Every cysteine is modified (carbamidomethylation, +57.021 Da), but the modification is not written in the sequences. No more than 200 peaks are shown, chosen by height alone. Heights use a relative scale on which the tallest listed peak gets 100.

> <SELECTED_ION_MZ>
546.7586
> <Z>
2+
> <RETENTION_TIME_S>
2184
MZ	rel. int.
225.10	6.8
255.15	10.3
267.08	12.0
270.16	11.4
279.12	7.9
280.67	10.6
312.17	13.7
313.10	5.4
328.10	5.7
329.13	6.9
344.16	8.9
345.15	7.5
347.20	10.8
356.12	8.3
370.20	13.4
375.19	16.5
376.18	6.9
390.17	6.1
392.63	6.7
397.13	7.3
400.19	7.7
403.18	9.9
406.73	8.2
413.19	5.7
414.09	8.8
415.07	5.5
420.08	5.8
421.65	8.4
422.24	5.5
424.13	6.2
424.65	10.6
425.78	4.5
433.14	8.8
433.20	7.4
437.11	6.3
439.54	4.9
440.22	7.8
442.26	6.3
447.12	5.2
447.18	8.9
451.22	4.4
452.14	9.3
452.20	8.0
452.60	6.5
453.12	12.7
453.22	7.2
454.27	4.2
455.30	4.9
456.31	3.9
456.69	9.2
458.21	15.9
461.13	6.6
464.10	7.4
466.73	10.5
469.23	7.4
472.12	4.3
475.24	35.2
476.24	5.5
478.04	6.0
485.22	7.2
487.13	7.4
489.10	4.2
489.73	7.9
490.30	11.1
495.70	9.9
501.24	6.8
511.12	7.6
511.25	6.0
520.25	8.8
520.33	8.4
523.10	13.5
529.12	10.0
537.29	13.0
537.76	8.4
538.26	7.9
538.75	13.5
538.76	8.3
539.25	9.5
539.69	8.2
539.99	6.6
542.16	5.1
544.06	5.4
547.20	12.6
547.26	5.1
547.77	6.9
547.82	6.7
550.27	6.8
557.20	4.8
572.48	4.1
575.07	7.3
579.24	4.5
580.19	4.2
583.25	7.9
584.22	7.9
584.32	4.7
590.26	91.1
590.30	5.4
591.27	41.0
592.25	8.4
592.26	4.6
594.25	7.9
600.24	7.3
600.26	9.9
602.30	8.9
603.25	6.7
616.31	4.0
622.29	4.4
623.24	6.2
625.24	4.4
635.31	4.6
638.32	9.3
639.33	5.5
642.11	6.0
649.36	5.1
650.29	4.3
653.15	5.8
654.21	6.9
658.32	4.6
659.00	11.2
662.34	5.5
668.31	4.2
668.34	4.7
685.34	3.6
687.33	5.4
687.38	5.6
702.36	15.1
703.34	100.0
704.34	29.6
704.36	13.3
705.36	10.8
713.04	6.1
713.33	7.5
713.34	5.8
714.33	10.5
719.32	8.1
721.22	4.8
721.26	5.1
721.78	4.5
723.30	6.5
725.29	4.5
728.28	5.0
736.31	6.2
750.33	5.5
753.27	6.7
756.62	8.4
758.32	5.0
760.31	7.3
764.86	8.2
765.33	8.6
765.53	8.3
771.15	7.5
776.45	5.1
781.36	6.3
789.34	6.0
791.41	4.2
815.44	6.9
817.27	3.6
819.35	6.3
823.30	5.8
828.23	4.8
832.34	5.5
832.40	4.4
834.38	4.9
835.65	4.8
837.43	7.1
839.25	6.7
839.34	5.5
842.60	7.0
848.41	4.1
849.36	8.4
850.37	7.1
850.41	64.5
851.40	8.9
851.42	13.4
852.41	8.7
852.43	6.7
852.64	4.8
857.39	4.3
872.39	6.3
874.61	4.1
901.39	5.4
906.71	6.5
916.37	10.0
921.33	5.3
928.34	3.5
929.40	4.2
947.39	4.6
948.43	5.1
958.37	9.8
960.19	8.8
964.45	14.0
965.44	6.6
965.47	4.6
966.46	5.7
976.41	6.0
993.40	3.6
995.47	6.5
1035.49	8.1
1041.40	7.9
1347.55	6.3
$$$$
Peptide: QNFLDYHR
Confidence: 99%
Alternative assignments: none in contention
Mods: none
Chemical formula: C49H69N15O14
Precursor mass error: -11.2 ppm
Cleavages seen: 6 of 7
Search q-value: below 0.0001
Observed mass: 1091.503 Da
Cleavage: one end was not made by the enzyme
Order not shown by the fragments: H7-R8
Assigned peaks: 703.34 = y5 | 590.26 = y4 | 850.41 = y6 | 591.27 = y4 isotope | 475.24 = y3 | 375.19 = internal NFL | 458.21 = y3-NH3 | 964.45 = y7 | 312.17 = y2 | 600.26 = b5-H2O | 376.18 = internal FLD | 390.17 = b3 | 476.24 = y3 isotope | 832.40 = y6-H2O | 685.34 = y5-H2O

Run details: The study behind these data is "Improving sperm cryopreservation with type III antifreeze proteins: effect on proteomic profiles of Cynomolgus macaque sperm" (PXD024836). Recorded for this sample: organism: Macaca fascicularis; material: sperm. Cleaved with trypsin. The instrument in this experiment was timsTOF Pro.